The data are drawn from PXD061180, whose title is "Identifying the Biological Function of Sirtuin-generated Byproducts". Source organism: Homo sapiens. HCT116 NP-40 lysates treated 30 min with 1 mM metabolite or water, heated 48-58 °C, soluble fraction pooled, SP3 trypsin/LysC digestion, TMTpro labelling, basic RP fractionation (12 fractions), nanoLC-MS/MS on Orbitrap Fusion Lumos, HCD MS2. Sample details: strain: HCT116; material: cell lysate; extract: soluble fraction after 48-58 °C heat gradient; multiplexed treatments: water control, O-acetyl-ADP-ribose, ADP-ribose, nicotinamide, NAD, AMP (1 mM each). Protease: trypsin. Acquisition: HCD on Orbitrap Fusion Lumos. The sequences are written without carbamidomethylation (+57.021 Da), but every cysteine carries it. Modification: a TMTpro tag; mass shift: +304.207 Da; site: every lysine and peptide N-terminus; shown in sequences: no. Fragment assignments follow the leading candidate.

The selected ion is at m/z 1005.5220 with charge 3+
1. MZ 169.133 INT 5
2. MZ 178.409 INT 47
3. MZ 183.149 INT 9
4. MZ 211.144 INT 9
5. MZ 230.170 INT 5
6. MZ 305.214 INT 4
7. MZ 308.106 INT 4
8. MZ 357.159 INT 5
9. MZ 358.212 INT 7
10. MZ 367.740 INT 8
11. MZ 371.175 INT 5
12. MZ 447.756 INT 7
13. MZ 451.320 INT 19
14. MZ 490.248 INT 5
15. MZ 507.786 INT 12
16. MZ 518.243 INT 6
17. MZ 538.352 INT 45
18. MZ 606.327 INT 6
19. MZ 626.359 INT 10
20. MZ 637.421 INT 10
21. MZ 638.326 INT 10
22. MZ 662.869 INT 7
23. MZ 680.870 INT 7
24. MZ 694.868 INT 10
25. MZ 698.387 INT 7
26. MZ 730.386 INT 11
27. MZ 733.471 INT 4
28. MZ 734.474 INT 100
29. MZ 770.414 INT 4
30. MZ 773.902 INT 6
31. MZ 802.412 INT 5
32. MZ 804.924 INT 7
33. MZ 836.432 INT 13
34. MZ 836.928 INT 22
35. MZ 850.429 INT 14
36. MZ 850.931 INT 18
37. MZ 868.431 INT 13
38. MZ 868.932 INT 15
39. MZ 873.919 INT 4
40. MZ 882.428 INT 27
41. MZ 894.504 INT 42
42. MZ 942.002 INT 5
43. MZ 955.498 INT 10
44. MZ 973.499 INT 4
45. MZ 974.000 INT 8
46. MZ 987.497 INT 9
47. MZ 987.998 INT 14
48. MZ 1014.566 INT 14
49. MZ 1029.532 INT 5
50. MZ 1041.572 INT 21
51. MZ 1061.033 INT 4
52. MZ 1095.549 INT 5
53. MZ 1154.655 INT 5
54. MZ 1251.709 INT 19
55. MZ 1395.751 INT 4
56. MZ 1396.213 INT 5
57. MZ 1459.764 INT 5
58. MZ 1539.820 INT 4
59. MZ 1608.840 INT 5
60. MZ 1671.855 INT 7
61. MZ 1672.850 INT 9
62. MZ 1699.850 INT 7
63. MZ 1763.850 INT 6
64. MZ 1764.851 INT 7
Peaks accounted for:
m/z 451.320: y1+
m/z 538.352: y2+
m/z 637.421: y3+
m/z 734.474: y4+
m/z 367.740: y4++
m/z 894.504: y5+
m/z 447.756: y5++
m/z 1041.572: y6+
m/z 1154.655: y7+
m/z 1251.709: y8+
m/z 626.359: y8++
m/z 1014.566: b6+
m/z 507.786: b6++
m/z 638.326: b8++
m/z 694.868: b9++
m/z 1459.764: b10+
m/z 730.386: b10++
m/z 773.902: b11++
m/z 802.412: b12++
m/z 1763.850: b13+
m/z 882.428: b13++
m/z 987.497: b15++
m/z 1061.033: b16++
m/z 1539.820: b12-CH4SO+
m/z 1699.850: b13-CH4SO+
m/z 873.919: b13-NH3++
m/z 183.149: PL-CO internal
m/z 211.144: PL internal
m/z 308.106: FC internal
m/z 357.159: CPV internal
m/z 358.212: PLF internal
m/z 371.175: CPL internal
m/z 518.243: CPLF internal
m/z 305.214: intact tag
m/z 987.998: b15++ M+1
m/z 1764.851: b13+ M+1
Leading candidate: QRPVNDM(+15.99)NIASGCPLFCPVSK 99%
PTMs: oxidation on M7; Formula: C117[13C]14H214N32[15N]4O38S3; Precursor mass error: +0.3 ppm; Bond coverage: 14 of 20; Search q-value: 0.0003; Species: Homo sapiens; Cleavage: one end was not made by the enzyme